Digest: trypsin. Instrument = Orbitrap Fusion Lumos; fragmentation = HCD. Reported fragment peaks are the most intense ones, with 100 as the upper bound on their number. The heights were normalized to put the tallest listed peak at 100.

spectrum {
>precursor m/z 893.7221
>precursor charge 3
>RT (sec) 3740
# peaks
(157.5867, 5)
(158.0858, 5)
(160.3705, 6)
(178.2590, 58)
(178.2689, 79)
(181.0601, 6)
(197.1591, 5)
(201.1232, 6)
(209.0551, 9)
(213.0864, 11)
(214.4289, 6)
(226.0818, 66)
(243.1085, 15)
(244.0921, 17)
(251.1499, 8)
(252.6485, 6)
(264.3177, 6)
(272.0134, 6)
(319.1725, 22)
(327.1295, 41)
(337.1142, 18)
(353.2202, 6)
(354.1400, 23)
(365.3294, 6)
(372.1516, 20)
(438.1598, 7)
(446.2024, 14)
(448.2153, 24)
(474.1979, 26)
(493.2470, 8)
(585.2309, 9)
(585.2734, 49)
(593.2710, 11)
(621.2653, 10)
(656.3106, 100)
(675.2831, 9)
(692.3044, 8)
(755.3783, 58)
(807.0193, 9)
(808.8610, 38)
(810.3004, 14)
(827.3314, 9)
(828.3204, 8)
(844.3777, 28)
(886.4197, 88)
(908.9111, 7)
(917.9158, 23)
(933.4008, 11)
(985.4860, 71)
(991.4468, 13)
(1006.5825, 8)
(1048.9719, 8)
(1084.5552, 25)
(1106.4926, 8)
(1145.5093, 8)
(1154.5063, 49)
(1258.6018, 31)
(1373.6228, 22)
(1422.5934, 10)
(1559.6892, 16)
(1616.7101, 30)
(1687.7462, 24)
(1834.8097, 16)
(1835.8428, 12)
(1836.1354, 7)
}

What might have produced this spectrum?
#1 ENQPDNFFAGGEDC(+71.04)VVMVAHESGR (90%)

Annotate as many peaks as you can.
internal-PD = 213.0864; b2-H2O = 226.0818; internal-NQ = 243.1085; b2 = 244.0921; y3 = 319.1725; internal-PDN = 327.1295; b3-H2O = 354.1400; b3 = 372.1516; y4 = 448.2153; internal-PDNF = 474.1979; y9^2 = 493.2470; y5 = 585.2734; internal-PDNFF = 621.2653; y6 = 656.3106; internal-PDNFFA = 692.3044; y7 = 755.3783; y15^2 = 808.8610; b7-H2O = 827.3314; b7-NH3 = 828.3204; y16^2 = 844.3777; y8 = 886.4197; y17-H2O^2 = 908.9111; y17^2 = 917.9158; y9 = 985.4860; y18^2 = 991.4468; y10 = 1084.5552; y21-H2O^2 = 1145.5093; y21^2 = 1154.5063; y11 = 1258.6018; y12 = 1373.6228; y14 = 1559.6892; y15 = 1616.7101; y16 = 1687.7462; y17 = 1834.8097

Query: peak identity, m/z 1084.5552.
The signal at m/z 1084.5552 corresponds to y10, namely the last 10 residues (VVMVAHESGR), charge 1+.

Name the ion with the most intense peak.
m/z 656.3106 is identified as y6, representing the last 6 residues (AHESGR), charge 1+.

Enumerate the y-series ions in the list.
y3, y4, y5, y6, y7, y8, y9, y10, y11, y12, y14, y15, y16, y17, y18 and y21.